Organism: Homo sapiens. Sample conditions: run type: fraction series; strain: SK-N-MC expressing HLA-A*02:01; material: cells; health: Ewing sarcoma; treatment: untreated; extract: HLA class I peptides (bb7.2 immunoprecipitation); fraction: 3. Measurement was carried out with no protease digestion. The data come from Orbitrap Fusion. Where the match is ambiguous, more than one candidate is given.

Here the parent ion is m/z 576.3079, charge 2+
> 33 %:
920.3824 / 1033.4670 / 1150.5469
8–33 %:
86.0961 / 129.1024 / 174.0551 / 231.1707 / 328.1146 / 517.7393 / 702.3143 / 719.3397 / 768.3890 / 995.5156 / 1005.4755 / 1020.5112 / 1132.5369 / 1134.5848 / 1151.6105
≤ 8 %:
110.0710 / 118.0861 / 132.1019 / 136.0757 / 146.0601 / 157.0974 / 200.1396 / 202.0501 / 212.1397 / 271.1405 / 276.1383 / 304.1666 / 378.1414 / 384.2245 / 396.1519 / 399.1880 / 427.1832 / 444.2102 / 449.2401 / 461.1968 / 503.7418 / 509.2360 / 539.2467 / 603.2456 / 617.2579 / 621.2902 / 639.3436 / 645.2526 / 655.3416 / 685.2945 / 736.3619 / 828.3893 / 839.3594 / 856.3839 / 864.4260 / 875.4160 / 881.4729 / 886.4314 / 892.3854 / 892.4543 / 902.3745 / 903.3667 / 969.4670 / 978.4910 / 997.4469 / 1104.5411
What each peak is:
y1 132.1019
y5 639.3436
y6 768.3890
y7 881.4729
y8 995.5156
b2 157.0974
b3 271.1405
b4 384.2245
b8 892.4543
b9 1020.5112
y8-NH3 978.4910
a2 129.1024
precursor 1151.6105
imm L/I 86.0961
imm H 110.0710
Possible sequences:
1. GVNIEEHLQL	0.99
Elemental formula: C50H82N14O17 | Calculated monoisotopic mass: 1150.5982 Da | Precursor error: +2.6 ppm | Share of listed intensity explained: 21% | Bonds covered: 6 of 9 | Protein's organism: Homo sapiens | Precursor neutral mass: 1150.601 Da | Order taken from the database: G1-V2, E6-L8